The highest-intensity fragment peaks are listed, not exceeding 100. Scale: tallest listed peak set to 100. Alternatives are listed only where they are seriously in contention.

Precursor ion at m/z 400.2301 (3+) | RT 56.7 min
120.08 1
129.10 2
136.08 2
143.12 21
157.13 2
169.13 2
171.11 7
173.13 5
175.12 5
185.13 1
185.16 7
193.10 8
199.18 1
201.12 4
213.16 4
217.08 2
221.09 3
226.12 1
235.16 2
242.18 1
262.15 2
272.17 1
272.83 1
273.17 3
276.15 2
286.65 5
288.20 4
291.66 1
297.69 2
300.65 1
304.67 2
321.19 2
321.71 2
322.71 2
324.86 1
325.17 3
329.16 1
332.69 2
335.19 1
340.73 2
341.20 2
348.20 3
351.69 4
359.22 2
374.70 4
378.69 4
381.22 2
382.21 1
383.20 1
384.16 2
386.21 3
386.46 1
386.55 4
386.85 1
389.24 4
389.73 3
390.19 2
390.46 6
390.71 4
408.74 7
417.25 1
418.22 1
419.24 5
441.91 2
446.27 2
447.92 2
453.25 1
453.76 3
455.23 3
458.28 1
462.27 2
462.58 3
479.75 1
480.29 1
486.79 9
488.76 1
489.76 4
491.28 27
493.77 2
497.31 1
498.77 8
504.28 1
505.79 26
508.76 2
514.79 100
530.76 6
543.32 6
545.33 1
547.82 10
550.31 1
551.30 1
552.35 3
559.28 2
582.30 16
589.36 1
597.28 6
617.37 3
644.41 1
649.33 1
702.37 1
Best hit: GIGRIPSLEEK
Estimated probability: 70%
Also possible: -
Fragment ions:
129.10  y1-H2O+
143.12  a2+
171.11  b2+
276.15  y2+
297.69  b6++
332.69  b7-NH3++
341.20  b7++
351.69  y6++
381.22  y10+++
389.24  b8-NH3++
453.76  b9-NH3++
462.27  b9++
480.29  b5-NH3+
497.31  b5+
505.79  y9-H2O++
514.79  y9++
702.37  y6+

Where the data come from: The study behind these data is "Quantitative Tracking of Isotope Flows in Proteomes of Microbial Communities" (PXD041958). Conditions of this sample: organism: acid mine drainage microbial community; material: biofilm; time: time point 0; setting: laboratory bioreactor, 40 °C, aerobic. The enzyme used for digestion was trypsin. MS instrument: LTQ Orbitrap Velos | fragmentation: CID.